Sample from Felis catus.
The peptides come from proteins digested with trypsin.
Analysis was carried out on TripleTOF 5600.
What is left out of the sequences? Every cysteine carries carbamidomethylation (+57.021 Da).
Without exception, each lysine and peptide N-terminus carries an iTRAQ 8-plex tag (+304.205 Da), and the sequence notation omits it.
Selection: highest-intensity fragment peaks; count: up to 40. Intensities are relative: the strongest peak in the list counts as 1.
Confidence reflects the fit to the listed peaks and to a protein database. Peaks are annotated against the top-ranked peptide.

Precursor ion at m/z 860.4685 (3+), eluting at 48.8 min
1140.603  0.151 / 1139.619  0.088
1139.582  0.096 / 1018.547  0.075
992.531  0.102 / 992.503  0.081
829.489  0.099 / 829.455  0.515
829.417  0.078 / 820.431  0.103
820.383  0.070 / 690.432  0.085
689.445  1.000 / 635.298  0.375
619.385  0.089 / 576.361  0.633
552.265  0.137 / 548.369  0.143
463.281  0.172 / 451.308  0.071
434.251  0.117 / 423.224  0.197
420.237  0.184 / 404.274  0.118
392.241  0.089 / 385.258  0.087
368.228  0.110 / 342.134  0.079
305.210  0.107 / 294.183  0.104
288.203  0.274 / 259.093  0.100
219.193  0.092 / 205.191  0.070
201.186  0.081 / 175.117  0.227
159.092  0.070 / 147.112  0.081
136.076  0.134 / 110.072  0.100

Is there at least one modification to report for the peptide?
The answer is no.

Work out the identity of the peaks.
{"175.117": "y1 +R", "288.203": "y2 +I", "385.258": "y3 +P", "829.455": "y7", "992.531": "y8 +Y", "1139.582": "y9 +F", "392.241": "b1 +S", "463.281": "b2 +A", "576.361": "b3 +L", "689.445": "b4 +I", "368.228": "y3-17", "548.369": "a3", "259.093": "int(EE)", "294.183": "int(PPV)", "423.224": "int(PPVE)", "552.265": "int(PPVEE)", "136.076": "Imm-Y", "305.210": "tag ion"}

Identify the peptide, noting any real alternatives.
SALIPPVEETVFYPSPYPIR
Match confidence: 99%
Runners-up: -

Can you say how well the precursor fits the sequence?
The calculated value is m/z 860.4736, and the resulting error is -5.9 ppm.

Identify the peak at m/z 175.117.
m/z 175.117 is y1: the last residue (R), charge 1+.